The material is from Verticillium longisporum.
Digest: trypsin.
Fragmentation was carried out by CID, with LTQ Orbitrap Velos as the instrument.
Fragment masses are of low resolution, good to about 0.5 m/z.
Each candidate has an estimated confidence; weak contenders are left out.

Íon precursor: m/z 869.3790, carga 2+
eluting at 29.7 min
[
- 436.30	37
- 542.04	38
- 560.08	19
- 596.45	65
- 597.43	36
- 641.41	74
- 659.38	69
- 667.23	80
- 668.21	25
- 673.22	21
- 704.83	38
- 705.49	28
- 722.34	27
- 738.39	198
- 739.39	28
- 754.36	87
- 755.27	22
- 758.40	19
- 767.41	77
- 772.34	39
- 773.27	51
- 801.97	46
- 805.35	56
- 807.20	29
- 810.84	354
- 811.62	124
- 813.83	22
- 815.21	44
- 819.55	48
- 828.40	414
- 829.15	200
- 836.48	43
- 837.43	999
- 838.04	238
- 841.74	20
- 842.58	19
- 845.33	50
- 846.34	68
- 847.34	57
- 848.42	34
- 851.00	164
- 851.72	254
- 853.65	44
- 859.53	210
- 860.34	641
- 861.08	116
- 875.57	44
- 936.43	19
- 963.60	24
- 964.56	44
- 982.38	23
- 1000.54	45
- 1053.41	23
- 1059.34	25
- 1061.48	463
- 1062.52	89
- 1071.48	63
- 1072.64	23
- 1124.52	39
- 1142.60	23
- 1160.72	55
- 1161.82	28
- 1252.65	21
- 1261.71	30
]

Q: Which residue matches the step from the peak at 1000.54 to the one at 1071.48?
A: The step is 70.94; alanine (A) has residue mass 71.04 and matches it.

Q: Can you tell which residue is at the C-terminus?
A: Arginine, i.e. R.

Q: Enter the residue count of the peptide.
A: The peptide has 14 residues.

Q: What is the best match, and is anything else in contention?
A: ETVM(+15.99)TVWHAAC(+57.02)TC(+57.02)R, probability 99%

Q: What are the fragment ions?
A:
mz,ion
436.30,y3
596.45,y4
659.38,b6-18
667.23,y5
668.21,y5 13C
738.39,y6
739.39,y6 13C
754.36,y12^2
860.34,p-18^2
1000.54,b8
1061.48,y8
1062.52,y8 13C
1071.48,b9
1072.64,b9 13C
1124.52,b10-18
1261.71,y10